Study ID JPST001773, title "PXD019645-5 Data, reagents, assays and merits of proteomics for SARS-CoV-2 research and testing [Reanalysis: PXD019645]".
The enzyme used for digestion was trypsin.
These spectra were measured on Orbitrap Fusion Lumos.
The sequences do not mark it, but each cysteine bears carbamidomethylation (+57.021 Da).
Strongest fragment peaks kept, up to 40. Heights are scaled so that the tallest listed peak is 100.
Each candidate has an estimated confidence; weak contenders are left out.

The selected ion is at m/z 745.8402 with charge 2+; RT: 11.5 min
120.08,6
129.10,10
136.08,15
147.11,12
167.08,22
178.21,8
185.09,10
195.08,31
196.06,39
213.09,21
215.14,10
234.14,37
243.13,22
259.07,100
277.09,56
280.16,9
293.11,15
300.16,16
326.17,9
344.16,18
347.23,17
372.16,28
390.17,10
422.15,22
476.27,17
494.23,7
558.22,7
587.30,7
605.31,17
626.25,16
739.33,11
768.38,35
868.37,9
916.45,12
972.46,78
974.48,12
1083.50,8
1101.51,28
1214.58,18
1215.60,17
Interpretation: EM[+15.9949]LEGFYEEISK (confidence 0.99)
Mods: oxidation on M2
Molecular formula: C66H99N13O24S
Calculated monoisotopic mass: 1489.6647 Da
Precursor mass error: +0.8 ppm
Matched intensity: 72%
Cleavages seen: 9 of 11
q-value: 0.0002
Precursor neutral mass: 1489.666 Da
Ion assignments:
immonium F 120.08
y1-H2O 129.10
immonium Y 136.08
y1 147.11
b2-CH4SO 213.09
int LE-CO 215.14
y2 234.14
int LE 243.13
b2-H2O 259.07
b2 277.09
int YE 293.11
int LEG 300.16
b3-CH4SO 326.17
y3 347.23
b3-H2O 372.16
b3 390.17
int YEE 422.15
y4 476.27
b5-H2O 558.22
y5-H2O 587.30
y5 605.31
y6 768.38
y8 972.46
y9-H2O 1083.50
y9 1101.51